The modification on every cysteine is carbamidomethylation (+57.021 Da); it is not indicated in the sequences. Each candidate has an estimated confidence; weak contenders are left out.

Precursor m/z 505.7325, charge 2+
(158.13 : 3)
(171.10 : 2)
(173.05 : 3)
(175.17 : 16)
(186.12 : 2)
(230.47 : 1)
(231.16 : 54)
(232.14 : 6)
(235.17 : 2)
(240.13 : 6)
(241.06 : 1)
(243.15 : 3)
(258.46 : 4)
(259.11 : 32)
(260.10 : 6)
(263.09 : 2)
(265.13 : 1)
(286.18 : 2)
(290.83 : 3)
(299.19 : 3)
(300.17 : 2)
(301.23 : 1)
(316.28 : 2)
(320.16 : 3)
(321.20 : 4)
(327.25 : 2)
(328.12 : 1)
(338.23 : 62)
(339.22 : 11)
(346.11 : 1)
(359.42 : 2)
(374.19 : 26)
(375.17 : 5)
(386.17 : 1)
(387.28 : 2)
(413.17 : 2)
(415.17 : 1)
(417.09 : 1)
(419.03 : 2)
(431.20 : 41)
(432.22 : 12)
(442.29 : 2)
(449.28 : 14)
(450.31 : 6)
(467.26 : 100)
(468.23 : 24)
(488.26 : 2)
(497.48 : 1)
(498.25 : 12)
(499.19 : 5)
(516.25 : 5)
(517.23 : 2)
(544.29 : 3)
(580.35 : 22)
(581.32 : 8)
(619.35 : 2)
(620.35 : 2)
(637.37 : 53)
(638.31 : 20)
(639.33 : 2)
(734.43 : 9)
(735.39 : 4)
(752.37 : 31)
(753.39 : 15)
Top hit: (pyro)-QFDGLEYR
How sure: confident, 99%
Calculated monoisotopic mass: 1009.4505 Da
Precursor mass error: -0.1 ppm
Matched intensity: 83%
Bond coverage: 6 of 7
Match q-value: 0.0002
Residues the ladder does not order: Q1-F2
Fragment assignments: 467.26 = y3; 338.23 = y2; 231.16 = a2; 637.37 = y5; 431.20 = b4; 259.11 = b2; 752.37 = y6; 374.19 = b3; 468.23 = y3 isotope; 580.35 = y4; 638.31 = y5 isotope; 175.17 = y1; 753.39 = y6 isotope; 449.28 = y3-H2O; 432.22 = b4 isotope; 734.43 = y6-H2O; 581.32 = y4 isotope; 375.17 = b3 isotope; 516.25 = a5; 321.20 = y2-NH3; 320.16 = y2-H2O; 290.83 = y4++; 158.13 = y1-NH3; 544.29 = b5; 619.35 = y5-H2O

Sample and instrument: For digestion, trypsin was used. Instrument used: Orbitrap Fusion Lumos. Fragmentation used: HCD. MS2 resolution: low (0.5 m/z tolerance).